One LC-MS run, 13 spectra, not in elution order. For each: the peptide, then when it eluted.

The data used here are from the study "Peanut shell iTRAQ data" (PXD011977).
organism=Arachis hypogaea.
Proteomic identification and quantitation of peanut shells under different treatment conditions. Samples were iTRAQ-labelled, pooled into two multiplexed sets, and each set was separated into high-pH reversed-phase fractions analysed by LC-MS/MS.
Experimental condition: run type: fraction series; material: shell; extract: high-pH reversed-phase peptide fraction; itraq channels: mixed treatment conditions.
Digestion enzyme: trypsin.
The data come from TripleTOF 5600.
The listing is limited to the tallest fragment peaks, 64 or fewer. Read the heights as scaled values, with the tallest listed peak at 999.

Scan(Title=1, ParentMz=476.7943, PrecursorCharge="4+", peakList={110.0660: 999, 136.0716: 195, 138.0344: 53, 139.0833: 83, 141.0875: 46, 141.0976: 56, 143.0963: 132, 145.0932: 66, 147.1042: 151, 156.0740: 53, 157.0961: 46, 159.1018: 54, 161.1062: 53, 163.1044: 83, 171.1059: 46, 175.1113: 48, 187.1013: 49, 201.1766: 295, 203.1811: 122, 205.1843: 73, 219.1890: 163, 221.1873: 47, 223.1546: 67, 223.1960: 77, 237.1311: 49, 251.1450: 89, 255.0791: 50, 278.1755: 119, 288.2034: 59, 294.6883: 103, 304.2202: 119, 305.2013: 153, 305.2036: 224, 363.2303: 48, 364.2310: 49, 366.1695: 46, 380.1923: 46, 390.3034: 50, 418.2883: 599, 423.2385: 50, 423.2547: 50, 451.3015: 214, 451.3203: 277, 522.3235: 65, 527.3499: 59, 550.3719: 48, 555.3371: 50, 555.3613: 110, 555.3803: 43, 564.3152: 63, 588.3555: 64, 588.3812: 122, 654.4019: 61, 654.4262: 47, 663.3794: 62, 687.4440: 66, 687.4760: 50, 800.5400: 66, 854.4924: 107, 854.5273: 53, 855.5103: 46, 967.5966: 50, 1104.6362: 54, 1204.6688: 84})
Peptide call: (itraq8)-IHVAELHLVHK(itraq8) (99%)
Annotated peaks:
m/z 451.3203: y1
m/z 588.3812: y2
m/z 294.6883: y2^2
m/z 687.4440: y3
m/z 800.5400: y4
m/z 555.3613: b2
m/z 654.4262: b3
m/z 363.2303: b4^2
m/z 854.4924: b5
m/z 967.5966: b6
m/z 1104.6362: b7
m/z 390.3034: a1
RT (min): 14.5

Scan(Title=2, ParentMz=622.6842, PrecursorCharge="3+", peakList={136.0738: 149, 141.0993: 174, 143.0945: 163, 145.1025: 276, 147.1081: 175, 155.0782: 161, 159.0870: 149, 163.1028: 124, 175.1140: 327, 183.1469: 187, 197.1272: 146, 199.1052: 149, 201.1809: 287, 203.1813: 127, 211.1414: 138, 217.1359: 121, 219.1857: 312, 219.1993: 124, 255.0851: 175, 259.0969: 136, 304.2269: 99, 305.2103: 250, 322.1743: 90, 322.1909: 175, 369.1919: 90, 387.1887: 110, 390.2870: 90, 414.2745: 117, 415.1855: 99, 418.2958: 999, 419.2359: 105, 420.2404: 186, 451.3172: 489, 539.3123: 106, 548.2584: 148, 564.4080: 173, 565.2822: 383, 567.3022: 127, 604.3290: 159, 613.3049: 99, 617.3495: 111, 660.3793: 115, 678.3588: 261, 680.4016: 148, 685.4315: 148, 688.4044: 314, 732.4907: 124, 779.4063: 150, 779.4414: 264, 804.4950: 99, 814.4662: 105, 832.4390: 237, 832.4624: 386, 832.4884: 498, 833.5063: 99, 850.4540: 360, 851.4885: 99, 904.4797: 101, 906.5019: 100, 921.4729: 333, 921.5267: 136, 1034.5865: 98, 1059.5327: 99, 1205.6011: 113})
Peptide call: (itraq8)-LPTSEIAATINEFR (99%)
Annotated peaks:
m/z 322.1909: y2
m/z 565.2822: y4
m/z 678.3588: y5
m/z 779.4063: y6
m/z 850.4540: y7
m/z 921.4729: y8
m/z 418.2958: b1
m/z 832.4624: b5
m/z 832.4390: y7-18
m/z 685.4315: b4-18
m/z 814.4662: b5-18
m/z 415.1855: int PTSE
RT (min): 52.1

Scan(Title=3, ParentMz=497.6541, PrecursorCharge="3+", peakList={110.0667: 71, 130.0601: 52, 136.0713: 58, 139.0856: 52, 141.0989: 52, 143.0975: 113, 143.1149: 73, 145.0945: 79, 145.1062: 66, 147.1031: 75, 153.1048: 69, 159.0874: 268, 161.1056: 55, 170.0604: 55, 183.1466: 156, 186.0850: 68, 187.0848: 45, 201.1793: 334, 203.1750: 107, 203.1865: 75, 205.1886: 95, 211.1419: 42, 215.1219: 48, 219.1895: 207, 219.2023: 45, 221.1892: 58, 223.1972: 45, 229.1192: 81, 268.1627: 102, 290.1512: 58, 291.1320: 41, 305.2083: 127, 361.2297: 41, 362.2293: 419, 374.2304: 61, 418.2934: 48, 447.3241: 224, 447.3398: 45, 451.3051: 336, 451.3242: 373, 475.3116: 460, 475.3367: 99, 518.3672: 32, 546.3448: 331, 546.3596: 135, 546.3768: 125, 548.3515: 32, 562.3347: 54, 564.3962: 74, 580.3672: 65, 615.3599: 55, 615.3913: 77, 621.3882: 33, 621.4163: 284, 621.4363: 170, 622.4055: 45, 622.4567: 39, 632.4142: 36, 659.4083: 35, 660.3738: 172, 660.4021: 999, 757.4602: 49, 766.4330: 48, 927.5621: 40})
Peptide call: (itraq8)-GIANPLGIK(itraq8) (99%)
Annotated peaks:
m/z 451.3242: y1
m/z 564.3962: y2
m/z 621.4163: y3
m/z 362.2293: b1
m/z 475.3116: b2
m/z 546.3596: b3
m/z 660.4021: b4
m/z 757.4602: b5
m/z 927.5621: b7
m/z 447.3241: a2
m/z 518.3672: a3
RT (min): 22.7

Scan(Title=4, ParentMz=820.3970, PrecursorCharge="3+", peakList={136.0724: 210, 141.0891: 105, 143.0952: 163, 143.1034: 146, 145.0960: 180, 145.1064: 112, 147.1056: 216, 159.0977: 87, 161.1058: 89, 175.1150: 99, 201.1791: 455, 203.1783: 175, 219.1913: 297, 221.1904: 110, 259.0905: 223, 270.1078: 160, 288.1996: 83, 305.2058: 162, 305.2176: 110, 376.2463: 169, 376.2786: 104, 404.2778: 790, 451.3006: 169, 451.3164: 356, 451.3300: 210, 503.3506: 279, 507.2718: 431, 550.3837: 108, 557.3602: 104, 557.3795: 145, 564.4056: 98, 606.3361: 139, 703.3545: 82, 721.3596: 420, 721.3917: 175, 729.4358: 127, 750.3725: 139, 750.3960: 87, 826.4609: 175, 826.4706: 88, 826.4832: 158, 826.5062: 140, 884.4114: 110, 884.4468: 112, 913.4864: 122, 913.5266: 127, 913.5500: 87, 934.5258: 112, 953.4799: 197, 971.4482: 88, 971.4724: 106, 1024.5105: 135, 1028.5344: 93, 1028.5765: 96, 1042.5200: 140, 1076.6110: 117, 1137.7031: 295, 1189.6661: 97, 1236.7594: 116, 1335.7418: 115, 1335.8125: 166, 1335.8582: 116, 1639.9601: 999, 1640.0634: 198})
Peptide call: (itraq8)-SDVDYSAMEEDSPGDLVGLR (99%)
Annotated peaks:
m/z 288.1996: y2
m/z 557.3795: y5
m/z 729.4358: y7
m/z 826.4832: y8
m/z 913.5266: y9
m/z 1028.5344: y10
m/z 507.2718: b2
m/z 606.3361: b3
m/z 721.3596: b4
m/z 884.4468: b5
m/z 971.4724: b6
m/z 1042.5200: b7
m/z 703.3545: b4-18
m/z 1024.5105: b7-18
RT (min): 35.1

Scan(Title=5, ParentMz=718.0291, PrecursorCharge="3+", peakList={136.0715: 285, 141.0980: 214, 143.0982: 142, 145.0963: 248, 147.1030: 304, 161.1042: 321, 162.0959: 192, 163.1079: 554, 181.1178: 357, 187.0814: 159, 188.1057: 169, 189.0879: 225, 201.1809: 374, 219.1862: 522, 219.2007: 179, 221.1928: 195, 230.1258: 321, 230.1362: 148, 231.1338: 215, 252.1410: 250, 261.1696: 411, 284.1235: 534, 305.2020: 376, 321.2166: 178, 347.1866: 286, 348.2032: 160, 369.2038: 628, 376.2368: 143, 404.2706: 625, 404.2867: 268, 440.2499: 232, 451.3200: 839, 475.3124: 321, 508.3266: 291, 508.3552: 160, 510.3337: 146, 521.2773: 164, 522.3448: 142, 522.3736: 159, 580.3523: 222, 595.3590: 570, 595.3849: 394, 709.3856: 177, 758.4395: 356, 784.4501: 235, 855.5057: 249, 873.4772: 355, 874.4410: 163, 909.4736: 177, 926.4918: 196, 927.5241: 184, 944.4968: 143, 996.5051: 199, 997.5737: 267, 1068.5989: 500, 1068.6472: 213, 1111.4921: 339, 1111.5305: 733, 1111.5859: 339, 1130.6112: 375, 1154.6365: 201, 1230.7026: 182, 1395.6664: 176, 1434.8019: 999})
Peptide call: (itraq8)-VAFGDDSDPADYSGK(itraq8) (99%)
Annotated peaks:
m/z 451.3200: y1
m/z 595.3849: y3
m/z 758.4395: y4
m/z 873.4772: y5
m/z 944.4968: y6
m/z 521.2773: y7^2
m/z 404.2867: b1
m/z 475.3124: b2
m/z 909.4736: b6
m/z 996.5051: b7
m/z 1111.5305: b8
m/z 926.4918: y6-18
RT (min): 18.6

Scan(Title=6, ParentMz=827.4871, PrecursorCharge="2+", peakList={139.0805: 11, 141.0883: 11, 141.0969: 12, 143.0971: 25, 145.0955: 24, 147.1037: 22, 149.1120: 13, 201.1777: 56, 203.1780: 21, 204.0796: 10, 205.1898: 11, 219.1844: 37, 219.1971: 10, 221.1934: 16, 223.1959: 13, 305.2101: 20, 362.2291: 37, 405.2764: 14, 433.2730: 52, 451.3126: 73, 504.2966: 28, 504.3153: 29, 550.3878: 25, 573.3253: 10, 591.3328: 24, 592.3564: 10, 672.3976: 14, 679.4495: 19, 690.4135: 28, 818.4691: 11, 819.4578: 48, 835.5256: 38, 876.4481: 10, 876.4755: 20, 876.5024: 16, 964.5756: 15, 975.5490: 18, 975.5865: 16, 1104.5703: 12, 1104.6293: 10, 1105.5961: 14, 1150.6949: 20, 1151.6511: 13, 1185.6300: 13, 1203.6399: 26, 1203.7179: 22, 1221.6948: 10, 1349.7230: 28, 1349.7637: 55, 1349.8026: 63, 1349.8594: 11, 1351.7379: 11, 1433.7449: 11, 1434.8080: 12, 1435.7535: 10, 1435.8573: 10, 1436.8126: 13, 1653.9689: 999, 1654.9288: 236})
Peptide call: (itraq8)-GAASVEGVEVK(itraq8) (99%)
Annotated peaks:
m/z 451.3126: y1
m/z 550.3878: y2
m/z 835.5256: y5
m/z 964.5756: y6
m/z 1221.6948: y9
m/z 362.2291: b1
m/z 433.2730: b2
m/z 504.3153: b3
m/z 591.3328: b4
m/z 690.4135: b5
m/z 819.4578: b6
m/z 876.4755: b7
m/z 975.5490: b8
m/z 1104.5703: b9
m/z 1203.6399: b10
m/z 573.3253: b4-18
m/z 672.3976: b5-18
m/z 1185.6300: b10-18
m/z 405.2764: a2
m/z 818.4691: prec-18^2
m/z 1653.9689: prec
RT (min): 11.1

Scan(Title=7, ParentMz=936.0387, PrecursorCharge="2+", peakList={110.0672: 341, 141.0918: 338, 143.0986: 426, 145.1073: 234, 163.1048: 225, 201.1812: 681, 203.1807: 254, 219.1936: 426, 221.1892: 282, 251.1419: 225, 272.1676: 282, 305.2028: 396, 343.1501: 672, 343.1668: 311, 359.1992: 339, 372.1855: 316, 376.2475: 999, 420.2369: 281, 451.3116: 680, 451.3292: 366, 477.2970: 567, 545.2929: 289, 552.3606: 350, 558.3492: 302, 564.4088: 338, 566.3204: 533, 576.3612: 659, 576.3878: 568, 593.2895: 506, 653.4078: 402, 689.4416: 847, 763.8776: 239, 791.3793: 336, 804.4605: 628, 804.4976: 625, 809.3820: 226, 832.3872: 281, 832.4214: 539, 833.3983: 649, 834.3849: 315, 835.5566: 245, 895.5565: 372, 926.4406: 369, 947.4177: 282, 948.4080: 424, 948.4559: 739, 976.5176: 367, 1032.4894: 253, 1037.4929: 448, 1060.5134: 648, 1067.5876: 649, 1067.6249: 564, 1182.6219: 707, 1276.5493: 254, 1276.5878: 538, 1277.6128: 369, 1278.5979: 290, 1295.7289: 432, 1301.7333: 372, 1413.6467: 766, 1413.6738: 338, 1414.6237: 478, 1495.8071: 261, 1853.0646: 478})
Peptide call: (itraq8)-ATVIDGDELTTK(itraq8) (99%)
Annotated peaks:
m/z 451.3116: y1
m/z 552.3606: y2
m/z 653.4078: y3
m/z 1067.5876: y7
m/z 1182.6219: y8
m/z 1495.8071: y11
m/z 376.2475: b1
m/z 477.2970: b2
m/z 576.3612: b3
m/z 689.4416: b4
m/z 804.4605: b5
m/z 976.5176: b7
m/z 558.3492: b3-18
RT (min): 16.1

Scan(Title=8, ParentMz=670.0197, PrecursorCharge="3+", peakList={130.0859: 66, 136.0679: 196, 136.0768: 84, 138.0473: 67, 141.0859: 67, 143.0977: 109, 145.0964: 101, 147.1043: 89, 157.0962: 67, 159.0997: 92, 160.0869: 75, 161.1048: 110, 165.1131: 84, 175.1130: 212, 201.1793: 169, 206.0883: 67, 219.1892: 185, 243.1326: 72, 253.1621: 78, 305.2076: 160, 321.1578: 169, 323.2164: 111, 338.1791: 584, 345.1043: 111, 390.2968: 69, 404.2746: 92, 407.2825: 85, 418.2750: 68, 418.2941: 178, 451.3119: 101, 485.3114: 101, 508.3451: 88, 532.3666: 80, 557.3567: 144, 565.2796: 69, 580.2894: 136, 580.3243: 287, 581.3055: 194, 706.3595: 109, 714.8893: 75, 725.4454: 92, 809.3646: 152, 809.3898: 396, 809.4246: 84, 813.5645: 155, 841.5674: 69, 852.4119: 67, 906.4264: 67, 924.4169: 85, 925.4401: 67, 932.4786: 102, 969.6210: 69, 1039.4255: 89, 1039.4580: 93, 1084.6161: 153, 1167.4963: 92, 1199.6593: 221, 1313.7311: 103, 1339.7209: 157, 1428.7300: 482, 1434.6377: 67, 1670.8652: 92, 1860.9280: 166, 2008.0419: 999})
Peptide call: (itraq8)-IRPAVQDDGGDIEYR (99%)
Annotated peaks:
m/z 338.1791: y2
m/z 809.3898: y7
m/z 924.4169: y8
m/z 1039.4255: y9
m/z 1167.4963: y10
m/z 1434.6377: y13
m/z 418.2941: b1
m/z 841.5674: b5
m/z 969.6210: b6
m/z 485.3114: b6^2
m/z 1199.6593: b8
m/z 1313.7311: b10
m/z 1428.7300: b11
m/z 1670.8652: b13
m/z 321.1578: y2-17
m/z 706.3595: b11-17^2
m/z 390.2968: a1
m/z 813.5645: a5
m/z 2008.0419: prec
m/z 345.1043: int DDGG
m/z 136.0768: Y immonium
RT (min): 12.0

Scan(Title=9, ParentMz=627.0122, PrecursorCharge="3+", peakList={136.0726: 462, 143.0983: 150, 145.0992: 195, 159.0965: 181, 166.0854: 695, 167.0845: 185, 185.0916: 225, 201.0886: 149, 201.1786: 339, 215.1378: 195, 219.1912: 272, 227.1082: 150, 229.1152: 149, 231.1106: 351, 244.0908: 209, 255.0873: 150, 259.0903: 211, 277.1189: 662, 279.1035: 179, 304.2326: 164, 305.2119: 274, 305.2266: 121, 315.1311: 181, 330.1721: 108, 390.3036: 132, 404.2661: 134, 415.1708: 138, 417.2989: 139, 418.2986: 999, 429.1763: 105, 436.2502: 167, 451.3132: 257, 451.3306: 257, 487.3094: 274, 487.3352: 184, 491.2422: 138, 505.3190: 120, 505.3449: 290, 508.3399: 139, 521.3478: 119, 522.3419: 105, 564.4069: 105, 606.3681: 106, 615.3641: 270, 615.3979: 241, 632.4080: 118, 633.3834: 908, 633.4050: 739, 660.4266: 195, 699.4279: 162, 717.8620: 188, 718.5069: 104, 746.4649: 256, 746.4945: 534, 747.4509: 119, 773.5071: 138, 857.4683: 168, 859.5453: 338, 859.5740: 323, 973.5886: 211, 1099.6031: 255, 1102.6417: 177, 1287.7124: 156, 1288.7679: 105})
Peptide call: (itraq8)-LSQILNEANPSIEF (99%)
Annotated peaks:
m/z 166.0854: y1
m/z 418.2986: b1
m/z 505.3190: b2
m/z 633.3834: b3
m/z 746.4649: b4
m/z 859.5453: b5
m/z 973.5886: b6
m/z 1102.6417: b7
m/z 1287.7124: b9
m/z 277.1189: y2-18
m/z 487.3094: b2-18
m/z 615.3641: b3-18
m/z 390.3036: a1
m/z 305.2119: tag ion
RT (min): 55.8

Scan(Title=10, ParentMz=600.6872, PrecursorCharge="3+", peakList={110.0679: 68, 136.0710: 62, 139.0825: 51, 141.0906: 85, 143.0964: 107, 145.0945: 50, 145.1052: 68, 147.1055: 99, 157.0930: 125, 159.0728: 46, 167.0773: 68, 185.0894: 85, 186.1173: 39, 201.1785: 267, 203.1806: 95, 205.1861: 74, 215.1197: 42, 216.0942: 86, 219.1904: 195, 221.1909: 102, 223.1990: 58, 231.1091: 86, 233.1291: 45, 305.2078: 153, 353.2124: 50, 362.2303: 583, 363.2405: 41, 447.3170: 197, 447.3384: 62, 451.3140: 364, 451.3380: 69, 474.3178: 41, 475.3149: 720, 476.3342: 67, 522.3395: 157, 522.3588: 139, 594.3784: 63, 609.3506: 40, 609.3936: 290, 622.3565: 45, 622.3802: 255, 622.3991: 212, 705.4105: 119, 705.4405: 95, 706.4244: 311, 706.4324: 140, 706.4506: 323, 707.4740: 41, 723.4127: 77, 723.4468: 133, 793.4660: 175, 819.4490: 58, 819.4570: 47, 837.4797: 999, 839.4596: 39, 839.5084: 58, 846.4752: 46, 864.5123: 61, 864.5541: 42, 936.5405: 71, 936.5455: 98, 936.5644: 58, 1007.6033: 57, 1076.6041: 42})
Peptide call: (itraq8)-GIFTNVASPSAK(itraq8) (99%)
Annotated peaks:
m/z 451.3140: y1
m/z 522.3588: y2
m/z 609.3936: y3
m/z 706.4324: y4
m/z 793.4660: y5
m/z 864.5123: y6
m/z 362.2303: b1
m/z 475.3149: b2
m/z 622.3802: b3
m/z 723.4468: b4
m/z 837.4797: b5
m/z 936.5455: b6
m/z 705.4105: b4-18
m/z 819.4570: b5-18
m/z 1076.6041: b8-18
m/z 447.3170: a2
m/z 185.0894: int SP
RT (min): 19.2

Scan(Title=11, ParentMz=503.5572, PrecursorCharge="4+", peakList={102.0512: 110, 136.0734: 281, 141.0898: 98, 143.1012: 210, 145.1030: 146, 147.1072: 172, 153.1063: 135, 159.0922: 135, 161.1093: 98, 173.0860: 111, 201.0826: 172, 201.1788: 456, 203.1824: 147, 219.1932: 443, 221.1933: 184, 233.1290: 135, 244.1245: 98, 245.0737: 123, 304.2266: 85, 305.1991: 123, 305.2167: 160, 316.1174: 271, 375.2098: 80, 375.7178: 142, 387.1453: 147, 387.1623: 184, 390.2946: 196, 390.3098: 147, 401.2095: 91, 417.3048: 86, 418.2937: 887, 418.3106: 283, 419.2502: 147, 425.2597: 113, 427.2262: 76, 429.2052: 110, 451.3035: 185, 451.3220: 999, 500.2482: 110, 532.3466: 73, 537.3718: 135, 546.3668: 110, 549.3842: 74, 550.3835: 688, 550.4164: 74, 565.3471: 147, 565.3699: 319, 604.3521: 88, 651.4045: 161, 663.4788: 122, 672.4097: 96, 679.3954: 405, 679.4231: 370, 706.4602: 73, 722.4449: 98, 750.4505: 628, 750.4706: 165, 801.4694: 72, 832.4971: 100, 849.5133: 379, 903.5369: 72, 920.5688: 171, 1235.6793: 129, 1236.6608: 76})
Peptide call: (itraq8)-LFNAVAAEDLIVK(itraq8) (99%)
Annotated peaks:
m/z 451.3220: y1
m/z 550.3835: y2
m/z 663.4788: y3
m/z 418.2937: b1
m/z 565.3699: b2
m/z 679.3954: b3
m/z 750.4505: b4
m/z 849.5133: b5
m/z 920.5688: b6
m/z 1235.6793: b9
m/z 832.4971: b5-17
m/z 903.5369: b6-17
m/z 390.2946: a1
m/z 537.3718: a2
m/z 651.4045: a3
m/z 316.1174: int AED
m/z 305.2167: tag ion
RT (min): 49.0

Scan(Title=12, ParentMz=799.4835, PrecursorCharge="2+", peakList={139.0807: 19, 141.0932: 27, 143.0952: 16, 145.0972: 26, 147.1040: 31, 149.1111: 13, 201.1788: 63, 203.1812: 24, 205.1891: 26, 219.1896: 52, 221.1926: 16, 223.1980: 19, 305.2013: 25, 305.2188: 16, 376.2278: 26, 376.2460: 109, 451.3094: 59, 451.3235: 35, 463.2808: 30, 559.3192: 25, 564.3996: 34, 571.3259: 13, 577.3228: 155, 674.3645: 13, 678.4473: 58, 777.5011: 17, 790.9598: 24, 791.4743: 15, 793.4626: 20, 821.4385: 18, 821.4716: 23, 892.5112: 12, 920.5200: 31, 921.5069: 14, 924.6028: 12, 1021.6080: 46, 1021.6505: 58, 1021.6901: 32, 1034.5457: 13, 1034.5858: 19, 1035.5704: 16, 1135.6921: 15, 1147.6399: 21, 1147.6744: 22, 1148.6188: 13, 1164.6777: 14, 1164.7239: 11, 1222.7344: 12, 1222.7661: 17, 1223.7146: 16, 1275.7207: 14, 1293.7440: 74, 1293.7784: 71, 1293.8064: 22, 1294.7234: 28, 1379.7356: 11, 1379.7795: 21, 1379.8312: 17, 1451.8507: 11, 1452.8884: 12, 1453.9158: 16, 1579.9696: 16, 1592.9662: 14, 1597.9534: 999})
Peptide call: (itraq8)-ASNPFVNLK(itraq8) (99%)
Annotated peaks:
m/z 451.3235: y1
m/z 564.3996: y2
m/z 678.4473: y3
m/z 777.5011: y4
m/z 1021.6505: y6
m/z 1135.6921: y7
m/z 376.2460: b1
m/z 463.2808: b2
m/z 577.3228: b3
m/z 674.3645: b4
m/z 821.4385: b5
m/z 920.5200: b6
m/z 1034.5457: b7
m/z 1147.6399: b8
m/z 559.3192: b3-18
m/z 892.5112: a6
m/z 790.9598: prec-17^2
m/z 1597.9534: prec
m/z 571.3259: int PFVNL
RT (min): 22.9

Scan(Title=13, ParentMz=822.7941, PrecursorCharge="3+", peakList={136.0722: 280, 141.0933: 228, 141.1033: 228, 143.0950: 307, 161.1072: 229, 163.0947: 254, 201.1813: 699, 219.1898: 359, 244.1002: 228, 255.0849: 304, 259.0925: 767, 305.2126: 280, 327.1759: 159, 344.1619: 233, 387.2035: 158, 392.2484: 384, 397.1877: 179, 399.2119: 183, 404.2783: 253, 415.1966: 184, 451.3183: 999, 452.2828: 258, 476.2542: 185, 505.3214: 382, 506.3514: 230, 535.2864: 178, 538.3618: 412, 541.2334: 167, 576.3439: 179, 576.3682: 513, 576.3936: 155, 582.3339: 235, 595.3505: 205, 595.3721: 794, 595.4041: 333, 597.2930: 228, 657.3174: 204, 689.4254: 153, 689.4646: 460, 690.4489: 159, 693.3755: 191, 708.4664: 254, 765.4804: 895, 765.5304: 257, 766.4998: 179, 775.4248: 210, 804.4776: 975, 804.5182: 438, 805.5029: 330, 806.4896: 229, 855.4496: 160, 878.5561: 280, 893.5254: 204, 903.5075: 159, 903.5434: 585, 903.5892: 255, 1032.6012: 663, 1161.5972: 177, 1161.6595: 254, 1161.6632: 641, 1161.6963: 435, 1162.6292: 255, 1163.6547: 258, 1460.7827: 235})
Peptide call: (itraq8)-SIALDVEELADQLGLGSK(itraq8) (99%)
Annotated peaks:
m/z 451.3183: y1
m/z 595.3721: y3
m/z 708.4664: y4
m/z 765.4804: y5
m/z 878.5561: y6
m/z 392.2484: b1
m/z 505.3214: b2
m/z 576.3682: b3
m/z 804.4776: b5
m/z 903.5434: b6
m/z 1032.6012: b7
m/z 1460.7827: b11
m/z 690.4489: y4-18
m/z 305.2126: tag ion
RT (min): 59.8